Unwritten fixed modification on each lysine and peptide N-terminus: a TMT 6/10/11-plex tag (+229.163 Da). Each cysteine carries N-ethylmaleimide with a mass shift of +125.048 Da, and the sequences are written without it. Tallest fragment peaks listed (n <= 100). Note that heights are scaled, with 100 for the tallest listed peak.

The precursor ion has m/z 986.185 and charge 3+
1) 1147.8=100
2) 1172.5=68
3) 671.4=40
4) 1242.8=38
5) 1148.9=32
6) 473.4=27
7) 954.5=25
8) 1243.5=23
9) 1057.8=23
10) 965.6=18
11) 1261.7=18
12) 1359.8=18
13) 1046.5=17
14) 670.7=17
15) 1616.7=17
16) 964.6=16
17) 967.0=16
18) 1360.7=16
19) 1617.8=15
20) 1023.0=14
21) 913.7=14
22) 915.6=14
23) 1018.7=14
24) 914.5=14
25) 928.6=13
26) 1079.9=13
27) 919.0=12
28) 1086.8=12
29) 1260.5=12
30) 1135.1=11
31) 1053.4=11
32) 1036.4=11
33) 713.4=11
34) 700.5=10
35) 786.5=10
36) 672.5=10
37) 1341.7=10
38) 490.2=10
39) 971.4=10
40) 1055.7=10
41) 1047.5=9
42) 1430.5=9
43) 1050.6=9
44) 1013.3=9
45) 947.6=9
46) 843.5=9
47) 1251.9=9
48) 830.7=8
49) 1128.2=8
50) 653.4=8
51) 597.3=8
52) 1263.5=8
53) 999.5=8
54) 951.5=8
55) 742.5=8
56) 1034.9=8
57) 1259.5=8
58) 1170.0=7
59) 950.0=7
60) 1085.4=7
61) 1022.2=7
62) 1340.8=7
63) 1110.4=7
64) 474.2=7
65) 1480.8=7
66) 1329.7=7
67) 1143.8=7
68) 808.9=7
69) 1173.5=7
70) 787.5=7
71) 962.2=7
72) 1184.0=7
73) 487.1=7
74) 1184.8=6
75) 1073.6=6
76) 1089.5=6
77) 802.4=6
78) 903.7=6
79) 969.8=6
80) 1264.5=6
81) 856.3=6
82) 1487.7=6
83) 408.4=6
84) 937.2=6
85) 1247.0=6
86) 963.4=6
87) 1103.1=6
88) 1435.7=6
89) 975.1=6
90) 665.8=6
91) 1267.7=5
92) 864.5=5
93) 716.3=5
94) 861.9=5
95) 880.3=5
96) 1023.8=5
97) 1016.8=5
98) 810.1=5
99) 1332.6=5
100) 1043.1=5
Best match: FLPITTSYDYDAPISEAGDPTPK
Assignment confidence: near certain
Share of listed intensity explained: 24%; Protein match: Beta-galactosidase-1-like protein (Glb1l, Q8VC60); Position in protein: 318-340; Order taken from the database: F1-L2, P3-I4, T5-D9, Y10-A12, P13-E16, P20-T21, P22-K23
Assigned peaks: {"y2": 473.4, "y4": 671.4, "y5": 786.5, "y6": 843.5, "y11": 1340.8, "y11++": 670.7, "b2": 490.2, "b4": 700.5, "b9": 1267.7, "b12": 1616.7, "b12++": 808.9, "b16++": 1022.2, "b17++": 1057.8, "b19++": 1143.8, "b21++": 1242.8, "y4-H2O": 653.4, "b16-H2O++": 1013.3, "y2 M+1": 474.2, "y4 M+1": 672.5, "y5 M+1": 787.5, "b12 M+1": 1617.8}

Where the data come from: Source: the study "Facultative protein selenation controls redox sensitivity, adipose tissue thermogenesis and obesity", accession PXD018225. Source species: Mus musculus. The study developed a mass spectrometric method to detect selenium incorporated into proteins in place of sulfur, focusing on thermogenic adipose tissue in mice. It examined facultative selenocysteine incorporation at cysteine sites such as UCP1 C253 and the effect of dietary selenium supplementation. Digest: trypsin. Instrument = LTQ Orbitrap Velos; fragmentation = CID. Fragment masses are of low resolution, good to about 0.5 m/z.